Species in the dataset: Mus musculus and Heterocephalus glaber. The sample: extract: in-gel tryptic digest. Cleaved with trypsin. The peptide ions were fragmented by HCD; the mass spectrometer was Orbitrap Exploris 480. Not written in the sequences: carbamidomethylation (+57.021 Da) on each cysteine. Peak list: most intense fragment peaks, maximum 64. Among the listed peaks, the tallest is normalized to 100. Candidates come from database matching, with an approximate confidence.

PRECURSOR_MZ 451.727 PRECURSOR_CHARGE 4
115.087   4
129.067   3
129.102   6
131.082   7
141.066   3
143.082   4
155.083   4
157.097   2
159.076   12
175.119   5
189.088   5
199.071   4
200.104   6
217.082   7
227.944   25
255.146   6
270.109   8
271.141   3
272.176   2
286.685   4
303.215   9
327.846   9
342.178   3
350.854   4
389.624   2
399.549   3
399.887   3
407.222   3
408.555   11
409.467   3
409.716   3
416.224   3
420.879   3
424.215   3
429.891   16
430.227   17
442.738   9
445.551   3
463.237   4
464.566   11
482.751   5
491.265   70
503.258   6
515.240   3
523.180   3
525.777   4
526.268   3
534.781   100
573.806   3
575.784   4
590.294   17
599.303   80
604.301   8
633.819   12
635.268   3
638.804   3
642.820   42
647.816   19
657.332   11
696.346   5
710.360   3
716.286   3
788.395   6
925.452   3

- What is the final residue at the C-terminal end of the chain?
  Arginine, R.

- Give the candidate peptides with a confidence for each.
    GAAAAAPSGPGAHGGGAQDKR (very high, 99%)

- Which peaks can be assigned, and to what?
  175.119	y1
303.215	y2
788.395	y8
925.452	y9
463.237	y9^2+
575.784	y12^2+
604.301	y13^2+
647.816	y14^2+
696.346	y15^2+
464.566	y15^3+
129.067	b2
200.104	b3
271.141	b4
342.178	b5
657.332	y6-NH3
638.804	y14-H2O^2+

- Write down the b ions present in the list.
  b2, b3, b4 and b5.

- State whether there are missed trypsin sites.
  Missed after K20; count 1.